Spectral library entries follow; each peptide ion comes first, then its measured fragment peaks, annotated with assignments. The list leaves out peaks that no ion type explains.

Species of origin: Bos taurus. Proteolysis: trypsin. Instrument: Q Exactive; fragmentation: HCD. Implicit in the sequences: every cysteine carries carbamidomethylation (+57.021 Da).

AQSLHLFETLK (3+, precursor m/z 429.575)
147.113, 6334 = y(1)
183.077, 3518 = b(2)-NH3
200.103, 1846 = b(2)
260.196, 1233 = y(2)
338.183, 3074 = internal-SLH
361.245, 2234 = y(3)
444.253, 9999 = y(7) 2+
490.289, 1810 = y(4)
544.311, 2392 = y(9) 2+
599.337, 1386 = y(10)-H2O 2+
599.831, 7953 = y(10)-NH3 2+
637.356, 6619 = y(5)
750.441, 6811 = y(6)
887.500, 2601 = y(7)
How sure: 0.99